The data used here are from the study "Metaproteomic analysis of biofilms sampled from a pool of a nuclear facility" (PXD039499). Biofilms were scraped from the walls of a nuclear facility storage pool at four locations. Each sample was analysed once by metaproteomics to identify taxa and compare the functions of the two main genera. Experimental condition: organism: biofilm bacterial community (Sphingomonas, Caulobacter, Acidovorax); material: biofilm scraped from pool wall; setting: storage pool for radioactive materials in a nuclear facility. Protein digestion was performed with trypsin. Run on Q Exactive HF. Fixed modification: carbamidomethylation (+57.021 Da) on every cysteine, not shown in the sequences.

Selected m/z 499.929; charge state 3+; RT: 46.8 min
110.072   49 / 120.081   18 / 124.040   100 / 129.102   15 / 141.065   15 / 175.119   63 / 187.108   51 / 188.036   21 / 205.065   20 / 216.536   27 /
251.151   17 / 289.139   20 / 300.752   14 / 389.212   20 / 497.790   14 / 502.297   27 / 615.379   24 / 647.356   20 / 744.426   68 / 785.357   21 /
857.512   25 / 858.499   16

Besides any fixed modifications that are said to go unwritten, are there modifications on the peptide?
Yes, the peptide bears oxidation on M2.

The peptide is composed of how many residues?
Number of residues: 13.

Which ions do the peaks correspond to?
175.119 y_1 +R
389.212 y_3 +VD
502.297 y_4 +L
615.379 y_5 +I
744.426 y_6 +E
857.512 y_7 +L
497.790 y_8(2+) +H
647.356 y_11(2+) +GEL
205.065 b_2 +GM(ox)
141.065 b_2-64
251.151 LH internal
110.072 imm H

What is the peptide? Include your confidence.
  GM(ox)GELHLEILVDR	85%
  GM(ox)GELHLEIIVDR	15%

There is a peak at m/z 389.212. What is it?
The m/z 389.212 peak is y_3, meaning the last 3 residues (VDR), charge 1+.

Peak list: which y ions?
y1, y3, y4, y5, y6, y7, y8 and y11.

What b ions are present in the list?
b2.